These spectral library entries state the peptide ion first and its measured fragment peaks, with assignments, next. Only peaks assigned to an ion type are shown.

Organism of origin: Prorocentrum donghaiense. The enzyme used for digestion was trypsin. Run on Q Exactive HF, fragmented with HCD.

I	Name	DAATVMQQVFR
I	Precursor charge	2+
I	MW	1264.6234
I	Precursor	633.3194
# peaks
101.071; 6 immonium Q
104.053; 5 immonium M
120.081; 24 immonium F
145.098; 4 internal AT-CO
155.082; 20 internal AT-H2O
159.077; 53 a2
173.092; 5 internal AT
173.128; 19 internal TV-CO
175.118; 33 y1
187.071; 100 b2
201.123; 5 internal TV
258.107; 35 b3
260.105; 5 internal MQ
322.187; 20 y2
341.145; 46 b4-H2O
359.154; 16 b4
421.254; 6 y3
440.210; 5 b5-H2O
549.313; 18 y4
677.367; 22 y5
808.410; 93 y6
907.480; 42 y7
1008.524; 31 y8
1079.555; 5 y9
Estimated probability: 0.99

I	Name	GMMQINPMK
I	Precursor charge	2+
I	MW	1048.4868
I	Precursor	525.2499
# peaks
101.071; 13 immonium Q
104.053; 100 immonium M
129.102; 73 y1-H2O
130.086; 26 y1-NH3
147.113; 53 y1
161.074; 64 a2
189.069; 24 b2
200.140; 5 internal IN-CO
201.104; 11 internal PM-CO
212.103; 14 internal NP
228.134; 16 internal IN
229.099; 10 internal PM
245.128; 15 y4++
260.106; 31 internal MQ
278.153; 13 y2
375.205; 67 y3
472.220; 11 y4-NH3
489.246; 31 y4
602.330; 34 y5
713.360; 27 y6-NH3
730.394; 25 y6
861.435; 30 y7
Estimated probability: 0.99

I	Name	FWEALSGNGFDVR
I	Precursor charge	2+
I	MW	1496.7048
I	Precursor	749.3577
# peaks
102.055; 8 immonium E
120.081; 100 immonium F
159.091; 42 immonium W
173.092; 8 internal EA-CO
173.128; 7 internal LS-CO
175.119; 45 y1
201.087; 8 internal EA
201.122; 11 internal LS
274.187; 91 y2
306.159; 58 a2
316.128; 14 internal WE
334.154; 62 b2
463.196; 23 b3
534.231; 9 b4
593.304; 6 y5
764.365; 26 y7
851.400; 61 y8
964.482; 29 y9
1035.523; 33 y10
1164.561; 35 y11
Estimated probability: 0.99

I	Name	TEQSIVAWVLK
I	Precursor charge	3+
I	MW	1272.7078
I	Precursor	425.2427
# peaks
101.071; 38 immonium Q
129.102; 54 y1-H2O
130.086; 38 y1-NH3
147.113; 86 y1
159.091; 49 immonium W
203.103; 22 a2
231.098; 33 b2
242.186; 17 y2-H2O
260.196; 100 y2
284.196; 8 internal IVA
357.191; 58 internal VAW
359.156; 25 b3
359.264; 31 y3
428.176; 48 b4-H2O
446.188; 32 b4
541.261; 21 b5-H2O
545.344; 38 y4
616.383; 73 y5
715.449; 30 y6
Estimated probability: 0.99

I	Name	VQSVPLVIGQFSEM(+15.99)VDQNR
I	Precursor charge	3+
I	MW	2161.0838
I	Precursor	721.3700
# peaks
101.071; 17 immonium Q
120.081; 100 immonium F
175.119; 31 y1
211.108; 17 b2-NH3
228.133; 49 b2
289.162; 8 y2
297.155; 48 b3-H2O
299.171; 14 internal IGQ
310.212; 50 internal VPL
315.166; 23 b3
396.226; 25 b4-H2O
409.280; 6 internal VPLV
417.219; 33 y3
532.247; 26 y4
624.370; 9 b6
631.318; 16 y5
705.433; 8 b7-H2O
723.434; 8 b7
778.344; 7 y6
843.398; 6 y7-CH4SO
994.420; 23 y8
1141.495; 8 y9
1262.566; 8 y11-CH4SO
Estimated probability: 0.99